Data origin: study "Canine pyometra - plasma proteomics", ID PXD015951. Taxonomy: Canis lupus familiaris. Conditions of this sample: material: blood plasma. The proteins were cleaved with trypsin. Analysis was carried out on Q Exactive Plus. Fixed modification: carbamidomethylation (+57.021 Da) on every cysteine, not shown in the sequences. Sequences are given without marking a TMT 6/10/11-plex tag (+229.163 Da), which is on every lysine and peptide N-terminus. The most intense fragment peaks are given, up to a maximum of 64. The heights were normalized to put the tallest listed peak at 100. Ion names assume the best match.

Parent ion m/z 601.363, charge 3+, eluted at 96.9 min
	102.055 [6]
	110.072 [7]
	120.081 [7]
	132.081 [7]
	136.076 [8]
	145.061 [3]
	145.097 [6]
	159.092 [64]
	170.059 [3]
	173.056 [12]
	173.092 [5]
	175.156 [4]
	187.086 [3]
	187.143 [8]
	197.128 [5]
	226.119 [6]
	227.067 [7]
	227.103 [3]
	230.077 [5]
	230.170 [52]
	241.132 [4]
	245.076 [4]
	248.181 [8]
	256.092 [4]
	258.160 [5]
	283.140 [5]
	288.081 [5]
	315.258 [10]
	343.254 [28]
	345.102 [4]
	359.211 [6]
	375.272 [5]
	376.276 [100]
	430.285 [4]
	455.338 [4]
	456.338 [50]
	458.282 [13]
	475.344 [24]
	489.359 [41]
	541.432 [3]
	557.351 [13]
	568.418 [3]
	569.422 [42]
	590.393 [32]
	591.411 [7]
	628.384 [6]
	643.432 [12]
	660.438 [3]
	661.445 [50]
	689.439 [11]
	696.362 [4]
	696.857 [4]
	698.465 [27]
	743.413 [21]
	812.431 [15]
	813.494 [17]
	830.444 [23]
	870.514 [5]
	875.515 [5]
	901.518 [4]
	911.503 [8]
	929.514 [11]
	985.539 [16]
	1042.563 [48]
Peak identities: 376.276 y1 +K, 489.359 y2 +L, 661.445 y4 +AT, 343.254 b1 +I, 456.338 b2 +L, 569.422 b3 +I, 698.465 b4 +E, 813.494 b5 +D, 870.514 b6 +G, 985.539 b7 +N(deam), 1042.563 b8 +G, 643.432 y4-H2O, 315.258 a1, 541.432 a3, 145.061 DG-CO internal, 145.097 AT-CO internal, 173.056 DG internal, 173.092 AT internal, 227.067 ED-H2O internal, 230.077 GN(deam)G internal, 245.076 ED internal, 288.081 DGN(deam) internal, 345.102 DGN(deam)G internal, 102.055 immonium E, 230.170 tag ion
Top candidate: ILIEDGN(deam)GVATLK (99%)
PTMs: deamidation on N7
Formula: C75[13C]8H142N16[15N]2O25
Calculated mass: 1801.0603 Da
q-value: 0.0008
Protein's organism: Canis lupus